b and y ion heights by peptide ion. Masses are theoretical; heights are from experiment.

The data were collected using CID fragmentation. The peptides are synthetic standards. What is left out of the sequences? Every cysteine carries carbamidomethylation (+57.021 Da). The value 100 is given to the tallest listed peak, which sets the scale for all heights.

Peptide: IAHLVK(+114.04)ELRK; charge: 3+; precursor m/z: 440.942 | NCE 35
147.113 <1> "y1" | 185.128 <6> "b2" | 303.214 <1> "y2" |
322.187 <10> "b3" | 388.742 <4> "b6(2+)" | 394.243 <7> "y5(2+)" |
416.298 <24> "y3" | 435.271 <6> "b4" | 443.777 <1> "y6(2+)" |
453.264 <1> "b7(2+)" | 500.319 <45> "y7(2+)" | 509.806 <1> "b8(2+)" |
534.340 <21> "b5" | 545.341 <7> "y4" | 568.849 <100> "y8(2+)" |
587.856 <6> "b9(2+)" | 604.367 <52> "y9(2+)" | 787.478 <1> "y5" |
886.547 <1> "y6"

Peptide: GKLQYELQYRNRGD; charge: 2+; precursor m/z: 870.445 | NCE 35
299.208 <4> "b3" | 347.167 <6> "y3" | 427.266 <8> "b4" |
461.210 <22> "y4" | 511.262 <8> "y8(2+)" | 562.293 <6> "b9(2+)" |
575.784 <6> "y9(2+)" | 590.330 <10> "b5" | 617.311 <4> "y5" |
640.343 <8> "b10(2+)" | 657.315 <12> "y10(2+)" | 697.365 <4> "b11(2+)" |
719.372 <18> "b6" | 721.345 <22> "y11(2+)" | 775.415 <100> "b12(2+)" |
777.887 <24> "y12(2+)" | 780.375 <8> "y6" | 803.926 <98> "b13(2+)" |
832.456 <27> "b7" | 841.934 <16> "y13(2+)" | 908.433 <6> "y7" |
960.515 <12> "b8" | 1021.517 <24> "y8" | 1123.578 <8> "b9" |
1150.560 <4> "y9" | 1279.679 <25> "b10" | 1313.623 <2> "y10" |
1393.722 <4> "b11"

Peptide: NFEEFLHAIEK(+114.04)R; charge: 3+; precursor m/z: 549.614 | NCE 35
175.119 <3> "y1" | 209.132 <1> "y2(2+)" | 262.119 <15> "b2" |
330.195 <1> "y4(2+)" | 391.161 <6> "b3" | 417.257 <4> "y2" |
434.243 <10> "y6(2+)" | 459.211 <3> "b7(2+)" | 490.785 <8> "y7(2+)" |
494.730 <2> "b8(2+)" | 520.204 <4> "b4" | 564.320 <10> "y8(2+)" |
615.793 <2> "b10(2+)" | 628.841 <25> "y9(2+)" | 659.383 <3> "y4" |
667.272 <2> "b5" | 693.362 <100> "y10(2+)" | 730.421 <4> "y5" |
736.862 <1> "b11(2+)" | 766.896 <3> "y11(2+)" | 780.356 <1> "b6"

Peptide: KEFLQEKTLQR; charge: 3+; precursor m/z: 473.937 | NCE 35
175.119 <2> "y1" | 258.145 <2> "b2" | 259.158 <2> "y4(2+)" |
303.178 <4> "y2" | 323.206 <3> "y5(2+)" | 323.682 <1> "b5(2+)" |
387.727 <2> "y6(2+)" | 388.203 <3> "b6(2+)" | 405.213 <3> "b3" |
416.262 <8> "y3" | 451.756 <3> "y7(2+)" | 452.250 <5> "b7(2+)" |
502.774 <3> "b8(2+)" | 508.298 <4> "y8(2+)" | 517.309 <20> "y4" |
518.297 <10> "b4" | 581.833 <50> "y9(2+)" | 623.346 <2> "b10(2+)" |
645.404 <6> "y5" | 646.356 <100> "b5" | 774.447 <3> "y6" |
775.398 <5> "b6" | 902.505 <1> "y7" | 903.493 <2> "b7"

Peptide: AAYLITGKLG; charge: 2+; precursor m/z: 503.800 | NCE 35
189.123 <22> "y2" | 306.145 <20> "b3" | 317.218 <6> "y3" |
374.240 <68> "y4" | 409.742 <35> "b8(2+)" | 419.229 <49> "b4" |
432.763 <27> "y8(2+)" | 466.284 <100> "b9(2+)" | 468.282 <2> "y9(2+)" |
475.287 <90> "y5" | 532.313 <61> "b5" | 588.372 <65> "y6" |
633.361 <50> "b6" | 690.382 <8> "b7" | 701.456 <17> "y7" |
818.477 <93> "b8" | 864.519 <10> "y8" | 931.561 <6> "b9"

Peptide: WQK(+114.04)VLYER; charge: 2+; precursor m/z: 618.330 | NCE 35
175.119 <3> "y1" | 304.162 <16> "y2" | 315.145 <21> "b2" |
328.679 <2> "b4(2+)" | 340.192 <2> "y5(2+)" | 461.261 <9> "y6(2+)" |
467.225 <78> "y3" | 525.291 <19> "y7(2+)" | 531.274 <13> "b7(2+)" |
557.283 <37> "b3" | 580.309 <72> "y4" | 656.351 <16> "b4" |
679.377 <80> "y5" | 769.436 <23> "b5" | 921.515 <100> "y6" |
932.499 <7> "b6" | 1049.574 <5> "y7" | 1061.542 <10> "b7"

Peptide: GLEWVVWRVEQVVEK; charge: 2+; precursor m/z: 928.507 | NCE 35
276.155 <5> "y2" | 300.155 <2> "b3" | 375.224 <27> "y3" |
474.292 <11> "y4" | 486.235 <7> "b4" | 493.785 <1> "y8(2+)" |
513.780 <12> "b8(2+)" | 563.314 <6> "b9(2+)" | 585.303 <31> "b5" |
586.825 <6> "y9(2+)" | 602.351 <23> "y5" | 627.835 <11> "b10(2+)" |
636.359 <12> "y10(2+)" | 684.372 <54> "b6" | 685.893 <19> "y11(2+)" |
691.864 <30> "b11(2+)" | 731.393 <15> "y6" | 741.399 <53> "b12(2+)" |
778.933 <100> "y12(2+)" | 790.933 <9> "b13(2+)" | 830.462 <19> "y7" |
843.454 <12> "y13(2+)" | 855.454 <17> "b14(2+)" | 870.451 <21> "b7" |
899.996 <14> "y14(2+)" | 986.563 <27> "y8" | 1026.552 <41> "b8" |
1125.620 <42> "b9" | 1172.642 <41> "y9" | 1254.663 <80> "b10" |
1271.711 <46> "y10" | 1370.779 <14> "y11" | 1382.722 <33> "b11" |
1481.790 <62> "b12" | 1556.858 <4> "y12" | 1580.858 <74> "b13" |
1709.901 <36> "b14"

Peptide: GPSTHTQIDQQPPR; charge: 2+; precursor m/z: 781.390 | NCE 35
272.172 <4> "y2" | 369.224 <75> "y3" | 480.220 <22> "b5" |
497.283 <18> "y4" | 581.268 <14> "b6" | 610.313 <35> "y10(2+)" |
625.342 <100> "y5" | 660.836 <24> "y11(2+)" | 704.352 <18> "y12(2+)" |
709.326 <18> "b7" | 740.369 <57> "y6" | 752.879 <8> "y13(2+)" |
822.410 <24> "b8" | 853.453 <41> "y7" | 937.437 <63> "b9" |
981.511 <45> "y8" | 1065.496 <20> "b10" | 1082.559 <80> "y9" |
1193.555 <88> "b11" | 1219.618 <16> "y10" | 1290.607 <4> "b12" |
1320.666 <4> "y11" | 1407.698 <4> "y12"

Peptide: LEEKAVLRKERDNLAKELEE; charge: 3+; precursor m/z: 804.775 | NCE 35
243.134 <4> "b2" | 372.177 <4> "b3" | 500.271 <4> "b4" |
571.309 <4> "b5" | 608.812 <6> "y10(2+)" | 647.325 <6> "y5" |
670.377 <4> "b6" | 676.904 <10> "b11(2+)" | 718.362 <27> "y6" |
734.418 <27> "b12(2+)" | 737.381 <2> "y12(2+)" | 783.461 <8> "b7" |
831.446 <2> "y7" | 847.981 <8> "b14(2+)" | 871.973 <4> "y14(2+)" |
883.500 <56> "b15(2+)" | 921.508 <8> "y15(2+)" | 939.562 <13> "b8" |
945.489 <13> "y8" | 947.547 <100> "b16(2+)" | 957.026 <15> "y16(2+)" |
1012.068 <98> "b17(2+)" | 1021.074 <19> "y17(2+)" | 1060.516 <8> "y9" |
1067.657 <17> "b9" | 1068.610 <75> "b18(2+)" | 1085.595 <98> "y18(2+)" |
1133.132 <10> "b19(2+)" | 1150.116 <4> "y19(2+)" | 1196.700 <4> "b10"

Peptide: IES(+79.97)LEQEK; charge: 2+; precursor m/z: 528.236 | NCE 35
243.134 <50> "b2" | 276.155 <8> "y2" | 404.214 <17> "y3" |
410.132 <9> "b3" | 471.694 <10> "y7(2+)" | 533.257 <6> "y4" |
646.341 <18> "y5" | 652.259 <5> "b5" | 780.318 <2> "b6" |
813.339 <100> "y6" | 909.360 <3> "b7" | 942.382 <12> "y7"

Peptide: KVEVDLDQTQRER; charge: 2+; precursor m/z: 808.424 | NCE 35
304.162 <3> "y2" | 357.213 <3> "b3" | 400.213 <4> "b7(2+)" |
409.217 <7> "y6(2+)" | 456.282 <2> "b4" | 460.263 <1> "y3" |
466.731 <1> "y7(2+)" | 514.767 <4> "b9(2+)" | 523.273 <27> "y8(2+)" |
571.309 <22> "b5" | 580.786 <4> "y9(2+)" | 588.321 <1> "y4" |
630.321 <22> "y10(2+)" | 656.846 <3> "b11(2+)" | 684.393 <4> "b6" |
689.369 <2> "y5" | 694.842 <5> "y11(2+)" | 721.368 <2> "b12(2+)" |
744.376 <29> "y12(2+)" | 799.420 <100> "b7" | 817.427 <27> "y6" |
932.454 <4> "y7" | 1028.526 <11> "b9" | 1045.538 <23> "y8" |
1156.584 <2> "b10" | 1160.565 <2> "y9" | 1312.686 <2> "b11" |
1441.728 <11> "b12"